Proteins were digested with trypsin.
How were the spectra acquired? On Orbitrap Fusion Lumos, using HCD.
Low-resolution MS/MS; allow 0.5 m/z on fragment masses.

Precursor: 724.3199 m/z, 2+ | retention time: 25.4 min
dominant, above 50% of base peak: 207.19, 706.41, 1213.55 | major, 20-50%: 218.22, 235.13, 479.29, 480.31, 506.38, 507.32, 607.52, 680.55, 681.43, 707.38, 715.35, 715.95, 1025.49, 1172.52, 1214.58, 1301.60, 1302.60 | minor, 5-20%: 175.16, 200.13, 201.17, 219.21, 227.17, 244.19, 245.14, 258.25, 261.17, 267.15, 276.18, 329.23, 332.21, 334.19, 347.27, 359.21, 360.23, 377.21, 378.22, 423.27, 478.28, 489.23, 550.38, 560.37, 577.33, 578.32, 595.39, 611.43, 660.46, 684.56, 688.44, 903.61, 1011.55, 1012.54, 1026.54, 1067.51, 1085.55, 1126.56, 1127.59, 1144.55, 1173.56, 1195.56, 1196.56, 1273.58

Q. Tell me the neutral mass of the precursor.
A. Evaluating 2 × (m/z − 1.00728) gives 1446.625 Da.

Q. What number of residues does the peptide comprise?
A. It contains 12 residues.

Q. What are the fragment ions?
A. 276.18 is y(2) +EK, 423.27 is y(3) +F, 1011.55 is y(8), 1126.56 is y(9) +D, 1213.55 is y(10) +S, 607.52 is y(10) 2+, 235.13 is b(2) +SF, 1025.49 is b(9), 1172.52 is b(10) +F, 1301.60 is b(11) +E, 1195.56 is y(10)-H2O, 1196.56 is y(10)-NH3, 207.19 is a(2), 1144.55 is a(10), 1273.58 is a(11), 506.38 is y(8) 2+ or b(5)-H2O, 715.35 is precursor-H2O 2+, 1012.54 is y(8) M+1, 1026.54 is b(9) M+1, 1127.59 is y(9) M+1, 1173.56 is b(10) M+1, 1214.58 is y(10) M+1, 1302.60 is b(11) M+1

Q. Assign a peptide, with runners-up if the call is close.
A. SFSDSSREEFEK - 0.99

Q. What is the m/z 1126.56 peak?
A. m/z 1126.56: y(9), the last 9 residues (DSSREEFEK), charge 1+.